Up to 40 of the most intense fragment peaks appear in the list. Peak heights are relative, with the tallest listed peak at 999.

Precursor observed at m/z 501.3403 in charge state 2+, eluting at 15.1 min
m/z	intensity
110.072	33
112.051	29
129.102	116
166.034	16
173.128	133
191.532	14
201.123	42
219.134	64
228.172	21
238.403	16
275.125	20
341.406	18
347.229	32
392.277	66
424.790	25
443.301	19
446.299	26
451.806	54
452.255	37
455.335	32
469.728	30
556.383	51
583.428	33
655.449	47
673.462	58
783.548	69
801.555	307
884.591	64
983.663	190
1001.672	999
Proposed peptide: TVKKVVKTV
Estimated probability: 99%
Theoretical neutral mass: 1000.6645 Da | Mass error: +1.6 ppm | Explained intensity: 75% | Bonds covered: 6 of 8
Annotation: 173.128 = a2, 201.123 = b2, 219.134 = y2, 347.229 = y3, 392.277 = b7²⁺, 446.299 = y4, 455.335 = internal VKKV, 556.383 = b5, 655.449 = b6, 673.462 = y6, 783.548 = b7, 801.555 = y7, 884.591 = b8, 1001.672 = precursor

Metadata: The biological source of the sample is Homo sapiens. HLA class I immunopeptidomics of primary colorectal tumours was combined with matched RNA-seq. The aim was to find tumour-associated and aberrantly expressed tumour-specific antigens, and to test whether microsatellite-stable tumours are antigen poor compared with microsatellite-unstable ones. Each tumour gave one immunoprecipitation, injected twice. Conditions of this sample: material: primary tumor tissue (colon); clinical group: colorectal adenocarcinoma; extract: HLA class I peptides (W6/32 immunoprecipitation). The peptides were analyzed without enzymatic digestion. Instrument used: Orbitrap Ascend.